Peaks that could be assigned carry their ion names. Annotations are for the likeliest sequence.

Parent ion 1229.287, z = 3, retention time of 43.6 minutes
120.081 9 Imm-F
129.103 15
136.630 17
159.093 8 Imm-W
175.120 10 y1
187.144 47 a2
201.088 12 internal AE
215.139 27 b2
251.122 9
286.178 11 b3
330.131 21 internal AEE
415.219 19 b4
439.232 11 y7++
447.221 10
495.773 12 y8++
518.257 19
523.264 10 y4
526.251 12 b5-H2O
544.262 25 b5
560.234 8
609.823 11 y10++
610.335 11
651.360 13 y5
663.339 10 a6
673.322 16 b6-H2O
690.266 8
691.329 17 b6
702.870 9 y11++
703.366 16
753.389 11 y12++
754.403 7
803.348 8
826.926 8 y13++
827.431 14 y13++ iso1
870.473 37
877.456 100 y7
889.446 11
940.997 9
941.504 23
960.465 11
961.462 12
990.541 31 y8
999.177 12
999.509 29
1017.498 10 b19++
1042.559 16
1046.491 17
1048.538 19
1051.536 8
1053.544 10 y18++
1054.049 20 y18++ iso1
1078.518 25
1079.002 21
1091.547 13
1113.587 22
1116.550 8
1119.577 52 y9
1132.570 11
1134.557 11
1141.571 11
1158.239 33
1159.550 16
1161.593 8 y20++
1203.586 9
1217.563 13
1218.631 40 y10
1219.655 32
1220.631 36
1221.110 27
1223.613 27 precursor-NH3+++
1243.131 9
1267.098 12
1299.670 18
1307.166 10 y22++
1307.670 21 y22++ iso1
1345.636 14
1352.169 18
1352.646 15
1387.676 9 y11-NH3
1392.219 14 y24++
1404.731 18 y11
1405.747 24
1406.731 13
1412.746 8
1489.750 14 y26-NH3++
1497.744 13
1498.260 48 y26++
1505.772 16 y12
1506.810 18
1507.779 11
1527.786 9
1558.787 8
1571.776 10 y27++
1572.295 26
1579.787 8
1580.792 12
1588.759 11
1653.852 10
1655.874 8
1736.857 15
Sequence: TIAEEFPDGLKYTN[Deamidated]PEGGLFTWVELPEKYNAR, tentative, 50%; or another sequence or form, tentative, 50%
Observed mass: 3684.839 Da

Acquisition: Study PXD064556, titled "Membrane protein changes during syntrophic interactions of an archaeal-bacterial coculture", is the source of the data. Species in the dataset: Nitratidesulfovibrio vulgaris str. Hildenborough and Methanococcus maripaludis S2. Sample details: treatment: monoculture; material: whole cells; medium: CCMA medium, anaerobic, 37 °C; time: stationary phase. The sample was digested using trypsin. How were the spectra acquired? On Orbitrap Exploris 480, using HCD.